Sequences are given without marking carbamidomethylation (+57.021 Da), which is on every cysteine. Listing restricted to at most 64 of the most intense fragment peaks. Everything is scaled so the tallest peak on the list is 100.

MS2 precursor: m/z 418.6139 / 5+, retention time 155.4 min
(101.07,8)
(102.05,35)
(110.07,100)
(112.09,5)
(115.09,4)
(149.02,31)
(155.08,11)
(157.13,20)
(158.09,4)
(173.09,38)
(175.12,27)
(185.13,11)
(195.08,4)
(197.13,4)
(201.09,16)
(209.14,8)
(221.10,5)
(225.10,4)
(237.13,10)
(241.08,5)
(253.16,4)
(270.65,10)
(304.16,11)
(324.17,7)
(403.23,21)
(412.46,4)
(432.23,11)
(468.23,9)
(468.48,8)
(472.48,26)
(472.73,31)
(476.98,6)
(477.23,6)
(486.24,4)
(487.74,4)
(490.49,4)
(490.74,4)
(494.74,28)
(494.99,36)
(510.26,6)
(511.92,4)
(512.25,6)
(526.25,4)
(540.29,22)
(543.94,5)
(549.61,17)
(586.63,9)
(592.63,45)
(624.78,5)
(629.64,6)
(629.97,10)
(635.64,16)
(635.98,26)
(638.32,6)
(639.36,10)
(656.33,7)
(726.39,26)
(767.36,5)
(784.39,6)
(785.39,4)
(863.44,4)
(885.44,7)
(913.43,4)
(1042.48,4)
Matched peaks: 101.07 is immonium Q; 102.05 is immonium E; 110.07 is immonium H; 112.09 is immonium R-NH3; 157.13 is a2; 158.09 is y1-NH3; 173.09 is int. AE-CO; 175.12 is y1; 185.13 is b2; 201.09 is int. AE; 209.14 is int. VH-CO; 225.10 is int. HS; 237.13 is int. VH; 270.65 is y4^2; 304.16 is y2; 324.17 is int. HSV; 403.23 is y3; 432.23 is y7^2; 487.74 is y8-H2O^2; 511.92 is y12^3; 512.25 is y12^3 iso1; 540.29 is y4; 549.61 is y13^3; 592.63 is y14^3; 635.64 is y15^3; 635.98 is y15^3 iso1; 639.36 is y5; 726.39 is y6; 863.44 is y7
Leading candidate: LAEELRQEQEHSVHVER [99%]
Modified residues: none; Chemical formula: C87H141N29O31; Calculated monoisotopic mass: 2088.0348 Da; Precursor mass error: -0.8 ppm; Matched intensity: 62%; Protein: BMA-MYO-3 (Bma-myo-3, A0A1P6BIP7); Position in protein: 1779-1795; Taxon: Brugia malayi; Measured neutral mass: 2088.033 Da

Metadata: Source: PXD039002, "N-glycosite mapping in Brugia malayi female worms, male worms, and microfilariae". The material is from Brugia malayi. The digestion used trypsin. Run on Q Exactive.